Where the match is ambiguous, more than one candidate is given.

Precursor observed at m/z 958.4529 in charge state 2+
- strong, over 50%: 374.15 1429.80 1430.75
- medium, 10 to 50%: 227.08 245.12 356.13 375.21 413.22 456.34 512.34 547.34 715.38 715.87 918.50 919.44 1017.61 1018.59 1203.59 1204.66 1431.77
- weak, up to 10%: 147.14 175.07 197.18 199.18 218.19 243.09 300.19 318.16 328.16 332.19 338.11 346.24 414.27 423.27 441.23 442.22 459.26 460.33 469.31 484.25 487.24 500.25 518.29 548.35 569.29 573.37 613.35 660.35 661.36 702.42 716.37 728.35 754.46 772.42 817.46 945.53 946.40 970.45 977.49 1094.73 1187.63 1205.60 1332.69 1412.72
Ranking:
  EDEIPEWVTDEIQNAK (very strong)
Mods: none
Formula: C83H126N20O32
Mass error: +3.4 ppm
Matched intensity: 52%
Backbone bonds with an ion: 14 of 15
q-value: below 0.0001
Species: Nitrosopumilus maritimus
Order not shown by the fragments: E1-D2
Peak assignments: 147.14 -> y1, 218.19 -> y2, 227.08 -> b2-18, 245.12 -> b2, 332.19 -> y3, 346.24 -> a3, 356.13 -> b3-18, 374.15 -> b3, 375.21 -> b3 M+1, 459.26 -> a4, 460.33 -> y4, 469.31 -> b4-18, 487.24 -> b4, 573.37 -> y5, 702.42 -> y6, 715.38 -> y12^2, 817.46 -> y7, 918.50 -> y8, 919.44 -> y8 M+1, 970.45 -> a8, 1017.61 -> y9, 1018.59 -> y9 M+1, 1203.59 -> y10, 1332.69 -> y11, 1412.72 -> y12-17, 1429.80 -> y12

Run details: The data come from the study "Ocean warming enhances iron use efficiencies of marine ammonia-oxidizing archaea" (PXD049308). Source organism: Nitrosopumilus maritimus SCM1. Mid-exponential cells; proteins extracted by modified bead-beating method, trypsin digested; LC-MS/MS on Dionex nanoLC coupled to Thermo Orbitrap Fusion. Sample details: strain: SCM1; material: whole cells; medium: trace metal clean medium with 1 mM ammonia. Protease: trypsin. Spectra were acquired on Orbitrap Fusion. The fragment scans are low resolution (about ±0.5 m/z).